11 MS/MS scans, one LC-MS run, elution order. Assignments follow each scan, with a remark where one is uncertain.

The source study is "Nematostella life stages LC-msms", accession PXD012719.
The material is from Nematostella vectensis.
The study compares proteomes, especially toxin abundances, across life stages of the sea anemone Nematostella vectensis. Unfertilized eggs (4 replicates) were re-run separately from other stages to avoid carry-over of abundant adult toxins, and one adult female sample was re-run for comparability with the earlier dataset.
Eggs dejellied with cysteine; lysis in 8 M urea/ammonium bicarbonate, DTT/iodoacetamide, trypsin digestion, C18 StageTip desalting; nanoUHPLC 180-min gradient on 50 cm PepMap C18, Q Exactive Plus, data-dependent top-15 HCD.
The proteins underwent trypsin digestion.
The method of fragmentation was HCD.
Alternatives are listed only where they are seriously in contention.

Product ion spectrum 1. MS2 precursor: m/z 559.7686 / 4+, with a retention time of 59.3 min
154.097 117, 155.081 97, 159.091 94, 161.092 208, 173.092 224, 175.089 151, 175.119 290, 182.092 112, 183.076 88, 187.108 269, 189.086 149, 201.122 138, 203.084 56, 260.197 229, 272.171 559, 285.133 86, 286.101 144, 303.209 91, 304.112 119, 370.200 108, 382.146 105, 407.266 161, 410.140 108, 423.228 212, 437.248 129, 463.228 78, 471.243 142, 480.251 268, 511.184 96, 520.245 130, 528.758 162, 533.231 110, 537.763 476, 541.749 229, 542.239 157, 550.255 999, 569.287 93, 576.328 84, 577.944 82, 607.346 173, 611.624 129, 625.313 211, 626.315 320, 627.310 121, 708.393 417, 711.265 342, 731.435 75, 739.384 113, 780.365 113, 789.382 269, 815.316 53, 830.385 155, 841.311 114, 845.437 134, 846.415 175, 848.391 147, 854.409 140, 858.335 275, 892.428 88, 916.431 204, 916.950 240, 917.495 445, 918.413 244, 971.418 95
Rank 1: TSDVTATKGNEFEDYC[Carbamidomethyl]LKR picked at isotope +2
Estimated confidence: 0.99
Other contenders: none found
Protein: RNA helicase (NEMVEDRAFT_v1g167719, A7S8H2)
Precursor neutral mass: 2235.045 Da (M+2 peak)
Fragment assignments:
| m/z | ion |
|---|---|
| 175.119 | y1 |
| 303.209 | y2 |
| 576.328 | y4 |
| 739.384 | y5 |
| 370.200 | y5^2 |
| 854.409 | y6 |
| 520.245 | y12^3 |
| 830.385 | y13^2 |
| 916.431 | y15^2 |
| 189.086 | b2 |
| 304.112 | b3 |
| 286.101 | b3-18 |
| 161.092 | a2 |

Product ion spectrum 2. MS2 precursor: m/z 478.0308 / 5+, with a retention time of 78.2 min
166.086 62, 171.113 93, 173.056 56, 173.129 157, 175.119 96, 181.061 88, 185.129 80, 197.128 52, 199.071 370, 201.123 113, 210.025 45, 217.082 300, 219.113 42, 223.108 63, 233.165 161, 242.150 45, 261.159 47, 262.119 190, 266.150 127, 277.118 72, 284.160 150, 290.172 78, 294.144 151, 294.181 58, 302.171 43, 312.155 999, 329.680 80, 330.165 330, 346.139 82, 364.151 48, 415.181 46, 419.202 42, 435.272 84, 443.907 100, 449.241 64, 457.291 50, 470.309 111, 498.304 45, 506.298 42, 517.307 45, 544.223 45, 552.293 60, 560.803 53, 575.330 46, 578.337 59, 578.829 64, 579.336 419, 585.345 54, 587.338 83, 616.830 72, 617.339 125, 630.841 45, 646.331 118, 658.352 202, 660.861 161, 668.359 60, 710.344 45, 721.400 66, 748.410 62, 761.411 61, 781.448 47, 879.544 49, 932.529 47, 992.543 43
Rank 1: AVEDEISNEC[Carbamidomethyl]HNLLWHYKK picked at isotope +1
Estimated confidence: 0.60
Other contenders: AVEDEISNEC[Carbamidomethyl]HN[Deamidated]LLWHYKK (0.05); AVEDEISN[Deamidated]EC[Carbamidomethyl]HNLLWHYKK (0.05)
The 1 Da shift has two readings: isotope or deamidation.
Precursor neutral mass: 2385.118 Da (M+1 peak)
Fragment assignments (first sequence):
| m/z | ion |
|---|---|
| 575.330 | y4 |
| 761.411 | y5 |
| 171.113 | b2 |
| 415.181 | b4 |
| 544.223 | b5 |

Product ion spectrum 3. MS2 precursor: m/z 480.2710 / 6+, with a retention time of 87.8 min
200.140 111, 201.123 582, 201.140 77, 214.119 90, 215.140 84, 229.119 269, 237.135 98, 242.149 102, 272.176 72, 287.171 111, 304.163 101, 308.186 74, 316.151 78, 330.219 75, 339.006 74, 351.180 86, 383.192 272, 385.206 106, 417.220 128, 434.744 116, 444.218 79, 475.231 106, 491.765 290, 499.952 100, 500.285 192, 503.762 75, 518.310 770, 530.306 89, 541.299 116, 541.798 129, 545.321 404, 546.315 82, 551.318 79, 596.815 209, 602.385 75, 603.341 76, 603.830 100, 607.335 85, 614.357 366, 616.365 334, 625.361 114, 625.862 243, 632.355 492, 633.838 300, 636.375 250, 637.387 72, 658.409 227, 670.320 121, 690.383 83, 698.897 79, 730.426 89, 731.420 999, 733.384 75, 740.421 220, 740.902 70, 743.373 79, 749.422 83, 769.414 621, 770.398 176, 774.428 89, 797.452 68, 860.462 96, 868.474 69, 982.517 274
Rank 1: TK[Carbamidomethyl]LHVKPSISTFTLGQVNVHNPFVR
Estimated confidence: 0.40
Other contenders: [Carbamidomethyl]-TKLHVKPSISTFTLGQVNVHNPFVR (0.20); TKLH[Carbamidomethyl]VKPSISTFTLGQVNVHNPFVR (0.10)
The doubt is over which residue is modified.
Precursor neutral mass: 2875.582 Da
Fragment assignments (first sequence):
| m/z | ion |
|---|---|
| 518.310 | y4 |
| 632.355 | y5 |
| 769.414 | y6 |
| 385.206 | y6^2 |
| 868.474 | y7 |
| 434.744 | y7^2 |
| 982.517 | y8 |
| 491.765 | y8^2 |
| 541.299 | y9^2 |
| 633.838 | y11^2 |
| 690.383 | y12^2 |
| 740.902 | y13^2 |
| 287.171 | b2 |
| 636.375 | b5 |
| 625.361 | b11^2 |
| 698.897 | b12^2 |
| 749.422 | b13^2 |
| 499.952 | b13^3 |
| 596.815 | y10-17^2 |
| 616.365 | b11-18^2 |
| 740.421 | b13-18^2 |
| 797.452 | b14-17^2 |
| 201.123 | int SI |
| 214.119 | int VN |
| 215.140 | int TL |
| 237.135 | int HV |
| 351.180 | int NVH |
| 541.798 | y9^2 13C |

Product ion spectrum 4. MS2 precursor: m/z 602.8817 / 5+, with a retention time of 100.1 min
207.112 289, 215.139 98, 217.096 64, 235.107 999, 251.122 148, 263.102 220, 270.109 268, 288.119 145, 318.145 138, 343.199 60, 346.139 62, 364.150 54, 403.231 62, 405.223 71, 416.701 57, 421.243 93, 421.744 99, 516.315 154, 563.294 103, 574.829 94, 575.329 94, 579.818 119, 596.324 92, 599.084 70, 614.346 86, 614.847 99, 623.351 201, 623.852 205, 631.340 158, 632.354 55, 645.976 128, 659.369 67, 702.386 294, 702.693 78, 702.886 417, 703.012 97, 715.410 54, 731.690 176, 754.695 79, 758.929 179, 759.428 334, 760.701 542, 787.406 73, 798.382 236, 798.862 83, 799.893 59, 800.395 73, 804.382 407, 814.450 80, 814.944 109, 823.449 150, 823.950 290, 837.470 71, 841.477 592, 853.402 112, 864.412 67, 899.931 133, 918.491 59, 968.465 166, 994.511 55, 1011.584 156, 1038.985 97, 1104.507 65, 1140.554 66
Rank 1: DFTSFMSSGIHAEGEKYQFLREEDGK picked at isotope +2
Estimated confidence: 0.90
Other contenders: none found
Protein: Profilin (NEMVEDRAFT_v1g246711, A7SQ65)
Precursor neutral mass: 3009.372 Da (M+2 peak)
Fragment assignments:
| m/z | ion |
|---|---|
| 799.893 | y13^2 |
| 864.412 | y14^2 |
| 899.931 | y15^2 |
| 968.465 | y16^2 |
| 645.976 | y16^3 |
| 731.690 | y19^3 |
| 1140.554 | y20^2 |
| 760.701 | y20^3 |
| 804.382 | y21^3 |
| 853.402 | y22^3 |
| 263.102 | b2 |
| 364.150 | b3 |
| 346.139 | b3-18 |
| 235.107 | a2 |
| 800.395 | y13^2 13C |

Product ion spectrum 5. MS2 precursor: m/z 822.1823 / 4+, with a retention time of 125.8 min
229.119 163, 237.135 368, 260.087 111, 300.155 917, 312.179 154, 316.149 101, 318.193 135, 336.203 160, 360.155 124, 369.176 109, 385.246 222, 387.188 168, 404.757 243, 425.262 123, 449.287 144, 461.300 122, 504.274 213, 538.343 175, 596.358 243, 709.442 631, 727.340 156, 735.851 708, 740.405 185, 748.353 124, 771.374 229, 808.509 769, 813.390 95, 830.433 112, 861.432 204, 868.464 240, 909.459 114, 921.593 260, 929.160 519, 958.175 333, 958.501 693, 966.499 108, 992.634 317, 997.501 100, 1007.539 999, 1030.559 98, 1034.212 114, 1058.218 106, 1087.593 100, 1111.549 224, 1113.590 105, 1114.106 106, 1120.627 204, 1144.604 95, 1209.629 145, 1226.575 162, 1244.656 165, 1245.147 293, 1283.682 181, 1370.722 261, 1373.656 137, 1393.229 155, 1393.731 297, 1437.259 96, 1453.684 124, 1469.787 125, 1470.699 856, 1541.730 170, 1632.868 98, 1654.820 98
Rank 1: LADISPSIAEDLKEAVYVSYLPTKEEYIK picked at isotope +1
Estimated confidence: 0.99
Other contenders: none found
Precursor neutral mass: 3284.700 Da (M+1 peak)
Fragment assignments:
| m/z | ion |
|---|---|
| 1007.539 | y8 |
| 504.274 | y8^2 |
| 1120.627 | y9 |
| 1283.682 | y10 |
| 1370.722 | y11 |
| 1469.787 | y12 |
| 1632.868 | y13 |
| 966.499 | y16^2 |
| 1030.559 | y17^2 |
| 1144.604 | y19^2 |
| 1244.656 | y21^2 |
| 1393.229 | y24^2 |
| 929.160 | y24^3 |
| 958.175 | y25^3 |
| 1034.212 | y27^3 |
| 300.155 | b3 |
| 868.464 | b9 |
| 997.501 | b10 |
| 316.149 | int DIS |
| 369.176 | int KEE-18 |
| 387.188 | int KEE |
| 748.353 | int PTKEEY |
| 958.501 | y25^3 13C |
| 1245.147 | y21^2 13C |
| 1393.731 | y24^2 13C |

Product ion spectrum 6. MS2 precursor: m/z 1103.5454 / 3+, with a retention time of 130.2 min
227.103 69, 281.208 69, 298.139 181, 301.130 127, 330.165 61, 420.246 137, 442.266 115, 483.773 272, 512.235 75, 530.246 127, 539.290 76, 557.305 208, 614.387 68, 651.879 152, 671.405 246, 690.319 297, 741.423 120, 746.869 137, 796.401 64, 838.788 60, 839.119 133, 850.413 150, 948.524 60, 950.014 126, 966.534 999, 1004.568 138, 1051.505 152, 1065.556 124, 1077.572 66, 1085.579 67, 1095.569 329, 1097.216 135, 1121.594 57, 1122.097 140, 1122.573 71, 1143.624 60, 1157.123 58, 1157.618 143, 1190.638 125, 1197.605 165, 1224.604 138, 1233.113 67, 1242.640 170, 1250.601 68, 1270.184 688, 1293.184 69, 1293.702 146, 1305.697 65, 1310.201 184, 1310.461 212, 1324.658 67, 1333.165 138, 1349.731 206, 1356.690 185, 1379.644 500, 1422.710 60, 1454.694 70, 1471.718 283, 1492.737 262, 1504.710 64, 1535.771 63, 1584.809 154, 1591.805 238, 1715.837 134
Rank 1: SLEEALEAAHAGAEIVMLDNFEPQALHTTAK picked at isotope +2
Estimated confidence: 0.98
Other contenders: none found
Protein: Nicotinate-nucleotide pyrophosphorylase [carboxylating] (qprt, A7SG73)
Precursor neutral mass: 3307.614 Da (M+2 peak)
Fragment assignments:
| m/z | ion |
|---|---|
| 420.246 | y4 |
| 557.305 | y5 |
| 741.423 | y7 |
| 966.534 | y9 |
| 483.773 | y9^2 |
| 1095.569 | y10 |
| 1242.640 | y11 |
| 1356.690 | y12 |
| 1471.718 | y13 |
| 1584.809 | y14 |
| 1715.837 | y15 |
| 330.165 | b3 |
| 530.246 | b5 |
| 1051.505 | b10 |
| 1250.601 | b13 |
| 1379.644 | b14 |
| 690.319 | b14^2 |
| 1492.737 | b15 |
| 746.869 | b15^2 |
| 1591.805 | b16 |
| 796.401 | b16^2 |
| 539.290 | y5-18 |
| 948.524 | y9-18 |
| 1077.572 | y10-18 |
| 1454.694 | y13-17 |
| 512.235 | b5-18 |
| 1097.216 | precursor-17^3 |
| 227.103 | int EP |

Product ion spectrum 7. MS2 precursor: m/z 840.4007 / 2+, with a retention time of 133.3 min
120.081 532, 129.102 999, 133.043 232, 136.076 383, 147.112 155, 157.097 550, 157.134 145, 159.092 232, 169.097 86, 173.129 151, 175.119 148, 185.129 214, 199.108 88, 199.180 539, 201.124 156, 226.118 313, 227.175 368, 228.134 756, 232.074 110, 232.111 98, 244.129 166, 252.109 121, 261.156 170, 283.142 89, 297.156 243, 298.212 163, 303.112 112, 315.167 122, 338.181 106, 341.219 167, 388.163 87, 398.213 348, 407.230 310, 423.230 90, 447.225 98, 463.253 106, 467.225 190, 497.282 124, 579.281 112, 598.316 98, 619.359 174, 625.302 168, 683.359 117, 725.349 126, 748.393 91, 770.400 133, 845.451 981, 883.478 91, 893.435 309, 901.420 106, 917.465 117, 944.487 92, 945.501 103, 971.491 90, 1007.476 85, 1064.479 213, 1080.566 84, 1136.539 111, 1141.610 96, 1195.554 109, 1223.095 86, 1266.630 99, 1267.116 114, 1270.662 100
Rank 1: [Carbamyl]-ISATSIYFESMPYK
Estimated confidence: 0.90
Other contenders: none found
Protein: Serine hydroxymethyltransferase (NEMVEDRAFT_v1g129467, A7SS63)
Precursor neutral mass: 1678.787 Da
Fragment assignments:
| m/z | ion |
|---|---|
| 147.112 | y1 |
| 407.230 | y3 |
| 625.302 | y5 |
| 901.420 | y7 |
| 1064.479 | y8 |
| 157.097 | b1 |
| 244.129 | b2 |
| 315.167 | b3 |
| 226.118 | b2-18 |
| 297.156 | b3-18 |
| 598.316 | b6-18 |
| 129.102 | a1 |
| 120.081 | imm(F) |
| 136.076 | imm(Y) |

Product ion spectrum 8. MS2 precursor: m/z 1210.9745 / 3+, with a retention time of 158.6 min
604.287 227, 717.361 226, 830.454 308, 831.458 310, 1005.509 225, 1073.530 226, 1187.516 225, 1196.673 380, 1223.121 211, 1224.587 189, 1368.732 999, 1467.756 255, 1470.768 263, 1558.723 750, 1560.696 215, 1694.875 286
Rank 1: TAAFLWPALVHIMDQPELQVGDGPIVLIC[Carbamidomethyl]APTR picked at isotope +2
Estimated confidence: 0.55
Other contenders: TAAFLWPALVHIMDQPELQ[Deamidated]VGDGPIVLIC[Carbamidomethyl]APTR picked at isotope +1 (0.05)
The 1 Da shift has two readings: isotope or deamidation.
Precursor neutral mass: 3629.902 Da (M+2 peak)
Fragment assignments (first sequence):
| m/z | ion |
|---|---|
| 604.287 | y5 |
| 717.361 | y6 |
| 830.454 | y7 |
| 1196.673 | y11 |
| 1368.732 | y13 |
| 1694.875 | b15 |
| 831.458 | y7 13C |

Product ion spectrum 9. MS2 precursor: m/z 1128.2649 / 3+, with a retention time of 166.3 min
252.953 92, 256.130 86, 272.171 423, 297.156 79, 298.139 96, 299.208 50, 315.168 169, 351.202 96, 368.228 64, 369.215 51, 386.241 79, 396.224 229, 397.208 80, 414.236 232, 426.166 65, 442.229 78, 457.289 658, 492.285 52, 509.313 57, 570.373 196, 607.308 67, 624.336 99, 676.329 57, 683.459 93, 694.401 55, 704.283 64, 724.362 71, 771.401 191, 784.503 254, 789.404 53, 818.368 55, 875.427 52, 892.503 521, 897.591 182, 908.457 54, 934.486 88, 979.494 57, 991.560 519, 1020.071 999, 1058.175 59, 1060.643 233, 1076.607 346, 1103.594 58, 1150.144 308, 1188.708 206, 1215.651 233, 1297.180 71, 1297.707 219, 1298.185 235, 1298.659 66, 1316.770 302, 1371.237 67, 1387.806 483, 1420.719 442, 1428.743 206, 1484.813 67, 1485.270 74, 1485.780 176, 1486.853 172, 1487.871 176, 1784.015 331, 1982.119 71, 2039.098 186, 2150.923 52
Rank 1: SLGGVLDFYMFLGPTPEAVAQQYITLIGKPR picked at isotope +1
Estimated confidence: 0.99
Other contenders: none found
Protein: P-type domain-containing protein (NEMVEDRAFT_v1g165897, A7S392)
Precursor neutral mass: 3381.773 Da (M+1 peak)
Fragment assignments:
| m/z | ion |
|---|---|
| 272.171 | y2 |
| 457.289 | y4 |
| 570.373 | y5 |
| 683.459 | y6 |
| 784.503 | y7 |
| 897.591 | y8 |
| 1060.643 | y9 |
| 1188.708 | y10 |
| 1316.770 | y11 |
| 1387.806 | y12 |
| 694.401 | y12^2 |
| 1486.853 | y13 |
| 1784.015 | y16 |
| 892.503 | y16^2 |
| 1982.119 | y18 |
| 991.560 | y18^2 |
| 2039.098 | y19 |
| 1020.071 | y19^2 |
| 1076.607 | y20^2 |
| 1150.144 | y21^2 |
| 1215.651 | y22^2 |
| 1297.180 | y23^2 |
| 1484.813 | y26^2 |
| 315.168 | b4 |
| 414.236 | b5 |
| 789.404 | b8 |
| 297.156 | b4-18 |
| 396.224 | b5-18 |
| 509.313 | b6-18 |
| 624.336 | b7-18 |
| 771.401 | b8-18 |
| 934.486 | b9-18 |
| 386.241 | a5 |
| 256.130 | int GPT |
| 298.139 | int PEA |
| 299.208 | int IGK |
| 369.215 | int LGPT |
| 397.208 | int PEAV |
| 426.166 | int DFY |

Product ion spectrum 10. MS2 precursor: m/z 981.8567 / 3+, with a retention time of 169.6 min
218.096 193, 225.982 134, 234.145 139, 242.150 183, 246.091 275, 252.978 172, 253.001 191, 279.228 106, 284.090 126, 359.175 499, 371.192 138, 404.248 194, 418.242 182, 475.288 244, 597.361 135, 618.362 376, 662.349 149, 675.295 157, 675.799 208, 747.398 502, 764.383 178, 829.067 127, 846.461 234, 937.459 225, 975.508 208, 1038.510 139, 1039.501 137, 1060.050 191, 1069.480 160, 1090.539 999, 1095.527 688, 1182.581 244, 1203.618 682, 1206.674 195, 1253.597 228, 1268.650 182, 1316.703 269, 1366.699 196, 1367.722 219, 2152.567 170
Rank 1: IQELIDDKEALVC[Carbamidomethyl]VLIDEVESLTAAR picked at isotope +1
Estimated confidence: 0.99
Other contenders: none found
Protein: Pachytene checkpoint protein 2 homolog (NEMVEDRAFT_v1g139090, A7SZE7)
Precursor neutral mass: 2942.548 Da (M+1 peak)
Fragment assignments:
| m/z | ion |
|---|---|
| 418.242 | y4 |
| 618.362 | y6 |
| 747.398 | y7 |
| 846.461 | y8 |
| 975.508 | y9 |
| 1090.539 | y10 |
| 1203.618 | y11 |
| 1316.703 | y12 |
| 242.150 | b2 |
| 371.192 | b3 |
| 597.361 | b5 |
| 1268.650 | b11 |
| 1367.722 | b12 |
| 764.383 | b13^2 |
| 359.175 | int VC[Carbamidomethyl]V |

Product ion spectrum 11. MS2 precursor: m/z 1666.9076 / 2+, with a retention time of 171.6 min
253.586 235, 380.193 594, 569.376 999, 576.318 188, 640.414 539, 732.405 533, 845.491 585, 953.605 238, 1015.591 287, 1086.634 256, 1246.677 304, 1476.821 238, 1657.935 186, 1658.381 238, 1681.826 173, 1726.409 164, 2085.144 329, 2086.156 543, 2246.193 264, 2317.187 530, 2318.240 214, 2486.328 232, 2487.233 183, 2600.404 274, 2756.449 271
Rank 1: IHEPVGVIGIAC[Carbamidomethyl]PDEC[Carbamidomethyl]SLLAFVSLLAPAIIR picked at isotope +2
Estimated confidence: 0.90
Other contenders: none found
Protein: Aldehyde dehydrogenase domain-containing protein (NEMVEDRAFT_v1g235302, A7SDD6)
Precursor neutral mass: 3331.801 Da (M+2 peak)
Fragment assignments:
| m/z | ion |
|---|---|
| 569.376 | y5 |
| 640.414 | y6 |
| 953.605 | y9 |
| 2085.144 | y19 |
| 2486.328 | y23 |
| 380.193 | b3 |
| 576.318 | b5 |
| 732.405 | b7 |
| 845.491 | b8 |
| 1015.591 | b10 |
| 1086.634 | b11 |
| 1246.677 | b12 |
| 2086.156 | y19 13C |